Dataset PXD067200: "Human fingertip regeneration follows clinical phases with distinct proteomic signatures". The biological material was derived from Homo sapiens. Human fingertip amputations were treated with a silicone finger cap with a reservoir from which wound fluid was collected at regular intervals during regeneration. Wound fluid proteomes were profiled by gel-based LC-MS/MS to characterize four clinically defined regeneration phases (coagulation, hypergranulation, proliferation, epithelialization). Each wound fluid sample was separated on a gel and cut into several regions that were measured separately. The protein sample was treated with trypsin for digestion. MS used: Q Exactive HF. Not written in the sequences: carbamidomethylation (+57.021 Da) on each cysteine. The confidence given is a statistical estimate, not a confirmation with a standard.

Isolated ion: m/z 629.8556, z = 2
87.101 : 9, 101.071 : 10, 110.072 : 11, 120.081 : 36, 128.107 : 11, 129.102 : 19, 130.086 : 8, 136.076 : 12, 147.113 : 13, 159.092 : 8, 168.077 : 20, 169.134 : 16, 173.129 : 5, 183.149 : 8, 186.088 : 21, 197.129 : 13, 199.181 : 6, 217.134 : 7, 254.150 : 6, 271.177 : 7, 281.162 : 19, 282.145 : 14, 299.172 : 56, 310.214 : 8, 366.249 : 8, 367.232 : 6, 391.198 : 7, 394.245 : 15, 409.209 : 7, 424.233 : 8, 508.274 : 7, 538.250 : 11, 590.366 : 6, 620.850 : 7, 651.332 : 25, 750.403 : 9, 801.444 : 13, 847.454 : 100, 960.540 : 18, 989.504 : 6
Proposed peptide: QGLLPVLES(fo)FK
Match confidence: 90%
Other contenders: none found
Modifications: formylation on S9
Elemental formula: C59H95N13O17
Calculated mass: 1257.6969 Da
Precursor error: -0.2 ppm
Matched intensity: 79%
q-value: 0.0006
Species: Homo sapiens
Precursor neutral mass: 1257.697 Da
Order not fixed by the main ion series: Q1-G2, S9-F10
Peak assignments: 101.07 a1, 120.08 imm. F, 129.10 y1-18, 130.09 y1-17, 147.11 y1, 168.08 b2-18, 169.13 PV-28 internal, 186.09 b2, 197.13 PV internal, 271.18 a3, 281.16 b3-18, 282.15 b3-17, 299.17 b3, 310.21 LPV internal, 391.20 y3-18, 394.25 b4-18, 409.21 y3, 424.23 y7^2+, 538.25 y4, 590.37 b6-18, 620.85 p-18^2+, 651.33 y5, 750.40 y6, 847.45 y7, 960.54 y8